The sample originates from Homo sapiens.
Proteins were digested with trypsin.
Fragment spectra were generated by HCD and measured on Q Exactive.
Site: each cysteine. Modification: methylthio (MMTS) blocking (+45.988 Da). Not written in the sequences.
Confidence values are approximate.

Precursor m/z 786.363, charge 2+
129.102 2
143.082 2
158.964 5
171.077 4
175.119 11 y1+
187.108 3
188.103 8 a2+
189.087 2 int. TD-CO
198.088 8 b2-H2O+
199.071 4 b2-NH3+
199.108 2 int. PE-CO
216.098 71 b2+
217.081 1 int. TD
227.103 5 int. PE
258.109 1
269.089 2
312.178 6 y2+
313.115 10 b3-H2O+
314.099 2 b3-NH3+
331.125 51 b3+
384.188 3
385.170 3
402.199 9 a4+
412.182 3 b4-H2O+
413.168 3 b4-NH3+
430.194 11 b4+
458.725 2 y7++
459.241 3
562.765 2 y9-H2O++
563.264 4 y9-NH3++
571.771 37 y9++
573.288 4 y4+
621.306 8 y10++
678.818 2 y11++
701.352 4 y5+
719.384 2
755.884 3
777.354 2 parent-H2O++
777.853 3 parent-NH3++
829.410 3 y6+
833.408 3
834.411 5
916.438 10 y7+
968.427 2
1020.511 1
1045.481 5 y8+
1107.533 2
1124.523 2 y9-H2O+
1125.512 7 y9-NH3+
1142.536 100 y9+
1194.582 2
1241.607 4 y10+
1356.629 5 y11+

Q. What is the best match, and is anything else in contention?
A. NTDVPESQQNFHR
ID confidence: very strong
Alternative assignments: -

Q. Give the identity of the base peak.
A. What appears at m/z 1142.536 is y9+, namely the last 9 residues (PESQQNFHR), charge 1+.